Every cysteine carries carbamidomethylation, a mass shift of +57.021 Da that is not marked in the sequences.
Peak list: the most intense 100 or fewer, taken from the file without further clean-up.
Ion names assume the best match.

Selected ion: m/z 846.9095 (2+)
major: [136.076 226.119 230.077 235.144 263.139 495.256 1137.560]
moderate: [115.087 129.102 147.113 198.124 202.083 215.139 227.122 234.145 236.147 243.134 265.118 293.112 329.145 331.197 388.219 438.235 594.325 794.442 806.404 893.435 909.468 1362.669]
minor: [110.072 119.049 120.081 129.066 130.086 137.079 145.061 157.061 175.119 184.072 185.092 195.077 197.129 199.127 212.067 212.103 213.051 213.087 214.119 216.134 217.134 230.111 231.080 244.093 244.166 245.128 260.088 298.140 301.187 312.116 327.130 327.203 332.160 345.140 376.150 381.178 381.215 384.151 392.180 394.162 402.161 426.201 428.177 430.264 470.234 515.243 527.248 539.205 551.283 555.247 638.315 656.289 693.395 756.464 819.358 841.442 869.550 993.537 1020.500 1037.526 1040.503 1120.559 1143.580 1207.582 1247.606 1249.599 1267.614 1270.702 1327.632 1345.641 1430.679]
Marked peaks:
  147.113 y1 +K
  234.145 y2 +S
  381.215 y3 +F
  438.235 y4 +G
  495.256 y5 +G
  594.325 y6 +V
  693.395 y7 +V
  794.442 y8 +T
  909.468 y9 +D
  1037.526 y10 +Q
  1267.614 y12 +ET
  1430.679 y13 +Y
  263.139 b2 +YV
  426.201 b3 +Y
  555.247 b4 +E
  656.289 b5 +T
  129.102 y1-H2O
  130.086 y1-NH3
  216.134 y2-H2O
  1020.500 y10-NH3
  1120.559 y11-H2O
  1249.599 y12-H2O
  245.128 b2-H2O
  235.144 a2
  527.248 a4
  214.119 internal-VGG
  244.093 internal-QD
  265.118 internal-YE-CO
  293.112 internal-YE
  327.130 internal-TQD-H2O
  345.140 internal-TQD
  376.150 internal-YET-H2O
  392.180 internal-VYE
  394.162 internal-YET
  120.081 F immonium
  136.076 Y immonium
  137.079 Y immonium iso1
  236.147 a2 iso1
Top candidate: YVYETQDTVVGGFSK
Estimated probability: 99%
Modifications: none
Error: +0.1 ppm
Explained intensity: 49%
Bonds covered: 13 of 14
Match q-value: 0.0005
Observed mass: 1691.804 Da

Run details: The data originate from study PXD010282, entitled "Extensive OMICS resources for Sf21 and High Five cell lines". Species listed for the study: Spodoptera frugiperda and Trichoplusia ni. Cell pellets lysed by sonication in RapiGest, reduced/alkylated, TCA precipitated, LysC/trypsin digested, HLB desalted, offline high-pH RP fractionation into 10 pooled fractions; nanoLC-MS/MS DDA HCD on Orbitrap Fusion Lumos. Sample conditions: strain: Sf21; material: cells; extract: tryptic peptides, high pH reversed-phase prefractionated; method: MaxQuant Andromeda peak list, HCD FTMS. The proteins had been digested by trypsin. Processing: isotope clusters collapsed and converted to charge 1; other peaks left as measured.